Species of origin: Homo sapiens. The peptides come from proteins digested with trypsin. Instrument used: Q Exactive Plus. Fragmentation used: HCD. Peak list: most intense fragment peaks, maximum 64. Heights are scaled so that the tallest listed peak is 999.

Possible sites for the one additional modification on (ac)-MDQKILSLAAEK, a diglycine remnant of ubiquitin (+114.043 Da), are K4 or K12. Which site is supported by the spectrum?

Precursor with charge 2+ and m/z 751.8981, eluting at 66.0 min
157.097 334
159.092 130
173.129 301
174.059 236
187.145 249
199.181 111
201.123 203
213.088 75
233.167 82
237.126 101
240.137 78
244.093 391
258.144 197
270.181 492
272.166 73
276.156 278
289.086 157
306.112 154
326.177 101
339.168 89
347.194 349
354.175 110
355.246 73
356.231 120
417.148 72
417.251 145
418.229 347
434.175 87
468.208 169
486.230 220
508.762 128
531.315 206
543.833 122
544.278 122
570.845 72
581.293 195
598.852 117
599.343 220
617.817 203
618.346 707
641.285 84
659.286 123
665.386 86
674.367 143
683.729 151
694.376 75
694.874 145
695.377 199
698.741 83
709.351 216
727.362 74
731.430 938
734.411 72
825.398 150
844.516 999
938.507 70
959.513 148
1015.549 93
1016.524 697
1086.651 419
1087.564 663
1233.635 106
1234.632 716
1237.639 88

The ion evidence from y6 at 618.346, y7 at 731.430 and y8 at 844.516 matches a modified K4 and not a modification on K12. So it is K4: (ac)-MDQK(gg)ILSLAAEK.

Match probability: 0.99
Peak assignments: b1 at 174.059 | y2-H2O at 258.144 | y2 at 276.156 | b2 at 289.086 | y3 at 347.194 | b3 at 417.148 | y4 at 418.229 | internal DQK(gg) at 486.230 | y5 at 531.315 | y9++ at 543.833 | y10-H2O++ at 598.852 | y10-NH3++ at 599.343 | y6 at 618.346 | b4 at 659.286 | y7 at 731.430 | y8 at 844.516 | y9 at 1086.651